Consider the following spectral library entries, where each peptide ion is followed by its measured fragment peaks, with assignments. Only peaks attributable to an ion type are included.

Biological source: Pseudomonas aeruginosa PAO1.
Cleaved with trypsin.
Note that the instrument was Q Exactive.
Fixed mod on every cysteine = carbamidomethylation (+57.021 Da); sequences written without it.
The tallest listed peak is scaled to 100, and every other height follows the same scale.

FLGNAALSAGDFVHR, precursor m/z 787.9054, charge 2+
120.0805 = 50 [imm F]
175.1189 = 48 [y1]
233.1650 = 16 [a2]
261.1585 = 12 [b2]
557.2695 = 17 [b6-NH3]
558.3118 = 18 [y4]
730.3535 = 22 [y6]
801.4020 = 21 [y7]
888.4354 = 100 [y8]
1001.5100 = 89 [y9]
1072.5471 = 76 [y10]
1257.6482 = 15 [y12]
1314.6553 = 25 [y13]
Match probability: 99%

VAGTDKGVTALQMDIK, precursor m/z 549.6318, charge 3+
129.1023 = 77 [y1-H2O]
130.0860 = 18 [y1-NH3]
143.1178 = 100 [a2]
147.1127 = 35 [y1]
171.1127 = 49 [b2]
200.1391 = 66 [a3]
228.1335 = 30 [b3]
260.1964 = 54 [y2]
375.2241 = 21 [y3]
506.2639 = 22 [y4]
571.3168 = 17 [b12++]
629.3243 = 18 [b7]
634.3282 = 27 [y5]
729.8871 = 17 [y14-H2O++]
730.3807 = 20 [y6-NH3]
738.8906 = 39 [y14++]
747.4037 = 32 [y6]
774.4067 = 67 [y15++]
818.4391 = 27 [y7]
900.4800 = 15 [b10]
919.4906 = 43 [y8]
1075.5851 = 52 [y10]
Match probability: 99%

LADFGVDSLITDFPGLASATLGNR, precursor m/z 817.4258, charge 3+
175.1190 = 18 [y1]
185.1284 = 10 [b2]
215.1380 = 18 [internal IT]
268.1657 = 18 [internal PGL]
300.1557 = 11 [b3]
339.2030 = 10 [internal PGLA]
346.1829 = 18 [y3]
459.2695 = 8 [y4]
528.7949 = 26 [y11++]
560.3146 = 32 [y5]
603.3163 = 13 [b6]
631.3537 = 26 [y6]
718.3848 = 75 [y7]
787.3715 = 5 [b8-H2O]
789.4203 = 75 [y8]
805.3752 = 13 [b8]
900.4537 = 14 [b9-H2O]
902.4982 = 14 [y9]
918.4557 = 23 [b9]
959.5245 = 41 [y10]
1056.5787 = 100 [y11]
1203.6450 = 9 [y12]
1247.6172 = 15 [b12]
1318.6846 = 9 [y13]
1394.6967 = 12 [b13]
Match probability: 99%